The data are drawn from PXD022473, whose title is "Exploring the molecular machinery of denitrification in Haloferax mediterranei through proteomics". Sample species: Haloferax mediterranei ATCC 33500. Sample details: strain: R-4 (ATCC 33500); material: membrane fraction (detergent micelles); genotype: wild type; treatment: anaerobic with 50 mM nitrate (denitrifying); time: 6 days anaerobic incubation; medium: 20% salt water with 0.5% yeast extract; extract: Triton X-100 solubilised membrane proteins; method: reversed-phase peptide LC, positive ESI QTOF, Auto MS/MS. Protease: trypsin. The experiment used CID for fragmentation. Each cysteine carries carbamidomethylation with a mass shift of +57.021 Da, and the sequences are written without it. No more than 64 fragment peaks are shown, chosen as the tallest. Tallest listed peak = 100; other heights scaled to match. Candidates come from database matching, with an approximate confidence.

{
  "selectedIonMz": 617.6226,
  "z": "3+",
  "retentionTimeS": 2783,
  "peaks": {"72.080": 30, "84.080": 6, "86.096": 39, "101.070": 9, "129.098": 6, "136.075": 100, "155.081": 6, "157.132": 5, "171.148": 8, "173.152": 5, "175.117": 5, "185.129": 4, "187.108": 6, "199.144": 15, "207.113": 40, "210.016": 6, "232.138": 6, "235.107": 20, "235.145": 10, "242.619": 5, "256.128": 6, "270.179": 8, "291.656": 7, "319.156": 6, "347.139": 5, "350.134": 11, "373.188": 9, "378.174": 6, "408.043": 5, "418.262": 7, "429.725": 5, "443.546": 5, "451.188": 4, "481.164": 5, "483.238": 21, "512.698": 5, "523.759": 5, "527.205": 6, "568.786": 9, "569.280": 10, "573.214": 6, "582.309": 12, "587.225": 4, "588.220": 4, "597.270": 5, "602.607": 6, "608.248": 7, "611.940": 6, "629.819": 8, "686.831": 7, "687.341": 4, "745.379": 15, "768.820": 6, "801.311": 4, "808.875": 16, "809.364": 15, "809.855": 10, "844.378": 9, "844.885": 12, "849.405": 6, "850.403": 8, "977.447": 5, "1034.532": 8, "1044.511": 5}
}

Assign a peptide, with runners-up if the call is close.
YADENDVDAIYVGGHGR
Confidence: 0.90
Alternative assignments: nothing close

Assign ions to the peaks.
175.117 = y1, 232.138 = y2, 483.238 = y5, 582.309 = y6, 291.656 = y6²⁺, 745.379 = y7, 373.188 = y7²⁺, 429.725 = y8²⁺, 1044.511 = y10, 629.819 = y12²⁺, 686.831 = y13²⁺, 808.875 = y15²⁺, 844.378 = y16²⁺, 235.107 = b2, 350.134 = b3, 207.113 = a2, 611.940 = precursor-NH3³⁺, 157.132 = internal-AI-CO, 185.129 = internal-AI, 72.080 = imm. V, 86.096 = imm. L/I, 136.075 = imm. Y, 844.885 = y16²⁺ M+1

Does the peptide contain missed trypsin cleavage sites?
There are none.

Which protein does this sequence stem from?
Universal stress protein (uspA, I3R342), residues 104 to 120.